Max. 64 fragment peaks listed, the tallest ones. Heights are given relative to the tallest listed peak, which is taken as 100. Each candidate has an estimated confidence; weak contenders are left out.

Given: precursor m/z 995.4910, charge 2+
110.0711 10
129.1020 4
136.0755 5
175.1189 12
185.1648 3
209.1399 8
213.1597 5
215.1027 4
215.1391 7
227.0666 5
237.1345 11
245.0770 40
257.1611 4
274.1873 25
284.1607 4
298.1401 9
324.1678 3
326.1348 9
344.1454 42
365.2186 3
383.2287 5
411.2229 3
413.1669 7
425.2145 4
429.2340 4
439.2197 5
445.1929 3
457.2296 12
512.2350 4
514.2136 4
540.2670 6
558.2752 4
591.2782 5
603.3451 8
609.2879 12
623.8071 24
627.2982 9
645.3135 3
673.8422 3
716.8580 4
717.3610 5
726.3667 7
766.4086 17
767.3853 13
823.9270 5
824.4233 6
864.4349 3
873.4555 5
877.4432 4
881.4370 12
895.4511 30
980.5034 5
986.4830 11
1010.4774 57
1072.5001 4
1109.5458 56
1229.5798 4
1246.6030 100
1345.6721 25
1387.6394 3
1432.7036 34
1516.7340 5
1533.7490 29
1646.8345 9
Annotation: 110.0711 -> immonium H, 136.0755 -> immonium Y, 175.1189 -> y1, 185.1648 -> int(VL-CO), 209.1399 -> int(VH-CO), 213.1597 -> int(VL), 215.1027 -> int(DV), 215.1391 -> int(LT), 227.0666 -> b2-H2O, 237.1345 -> int(VH), 245.0770 -> b2, 257.1611 -> y2-NH3, 274.1873 -> y2, 324.1678 -> int(SVH), 326.1348 -> b3-H2O, 344.1454 -> b3, 425.2145 -> int(TSVH), 429.2340 -> a4, 439.2197 -> b4-H2O, 457.2296 -> b4, 540.2670 -> b5-H2O, 558.2752 -> b5, 603.3451 -> y5, 623.8071 -> y10(2+), 627.2982 -> b6-H2O, 645.3135 -> b6, 716.8580 -> y12(2+), 717.3610 -> y12(2+) 13C, 726.3667 -> b7-H2O, 766.4086 -> y6, 767.3853 -> y13(2+), 823.9270 -> y14(2+), 824.4233 -> y14(2+) 13C, 873.4555 -> y15(2+), 877.4432 -> y7-H2O, 881.4370 -> b8, 895.4511 -> y7, 980.5034 -> b9, 986.4830 -> parent-H2O(2+), 1010.4774 -> y8, 1109.5458 -> y9, 1229.5798 -> y10-NH3, 1246.6030 -> y10, 1345.6721 -> y11, 1387.6394 -> b12, 1432.7036 -> y12, 1516.7340 -> y13-NH3, 1533.7490 -> y13, 1646.8345 -> y14
Candidates, best first:
1. EDVLTSVHVDEYSLEVR 0.99
Elemental formula: C86H136N22O32; Calculated mass: 1988.9691 Da; Share of listed intensity explained: 91%; Bond coverage: 13 of 16; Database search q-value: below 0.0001; Protein: DNA-directed RNA polymerase subunit beta (rpoB, A0A2D3LHQ5); Order taken from the database: E1-D2, S13-E15

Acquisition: organism=Prevotella intermedia ATCC 25611 = DSM 20706. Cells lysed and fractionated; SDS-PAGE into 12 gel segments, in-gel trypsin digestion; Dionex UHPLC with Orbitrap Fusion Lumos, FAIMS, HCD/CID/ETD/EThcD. The sample was digested using trypsin. The experiment used Orbitrap Fusion Lumos as its mass spectrometer.